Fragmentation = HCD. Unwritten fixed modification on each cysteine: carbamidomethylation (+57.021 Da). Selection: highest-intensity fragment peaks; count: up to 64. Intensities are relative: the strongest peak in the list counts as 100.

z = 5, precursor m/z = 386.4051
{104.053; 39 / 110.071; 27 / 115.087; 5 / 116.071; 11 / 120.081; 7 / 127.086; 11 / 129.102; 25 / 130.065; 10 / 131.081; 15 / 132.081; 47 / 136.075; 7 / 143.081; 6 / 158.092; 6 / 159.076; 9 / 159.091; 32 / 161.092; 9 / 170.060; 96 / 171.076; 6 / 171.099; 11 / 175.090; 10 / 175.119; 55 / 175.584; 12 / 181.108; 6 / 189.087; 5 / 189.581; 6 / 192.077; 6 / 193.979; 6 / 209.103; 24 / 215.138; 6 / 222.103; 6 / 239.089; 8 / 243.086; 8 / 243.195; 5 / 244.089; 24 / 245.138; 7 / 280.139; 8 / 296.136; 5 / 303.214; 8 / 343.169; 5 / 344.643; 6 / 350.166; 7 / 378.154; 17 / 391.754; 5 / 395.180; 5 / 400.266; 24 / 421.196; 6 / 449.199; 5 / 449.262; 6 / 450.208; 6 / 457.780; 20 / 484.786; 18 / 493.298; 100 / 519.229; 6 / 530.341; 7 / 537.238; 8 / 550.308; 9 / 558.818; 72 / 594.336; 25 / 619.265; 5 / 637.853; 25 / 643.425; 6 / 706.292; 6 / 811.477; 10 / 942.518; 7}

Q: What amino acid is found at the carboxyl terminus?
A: R, that is, arginine.

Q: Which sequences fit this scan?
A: WAHASTSAMADRINIKR
Match confidence: 99%
Competing matches: -

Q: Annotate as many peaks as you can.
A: 104.053 = M immonium | 110.071 = H immonium | 131.081 = int(AS-CO) | 158.092 = y1-NH3 | 159.076 = int(AS) | 159.091 = W immonium | 175.119 = y1 | 181.108 = int(AH-CO) | 189.087 = b3-H2O++ | 209.103 = int(AH) | 280.139 = int(AHA) | 296.136 = int(HAS) | 303.214 = y2 | 343.169 = int(ADR) | 391.754 = y6-NH3++ | 395.180 = b3 | 400.266 = y6++ | 449.262 = y7-NH3++ | 457.780 = y7++ | 484.786 = y8-NH3++ | 493.298 = y8++ | 530.341 = y4 | 550.308 = y9-NH3++ | 558.818 = y9++ | 594.336 = y10++ | 637.853 = y11++ | 643.425 = y5

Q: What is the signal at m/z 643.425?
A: That peak, m/z 643.425, is y5: the last 5 residues (INIKR), charge 1+.

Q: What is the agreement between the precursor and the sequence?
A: Since the calculated m/z is 386.4042, the error works out to +2.3 ppm.

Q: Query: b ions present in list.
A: b3.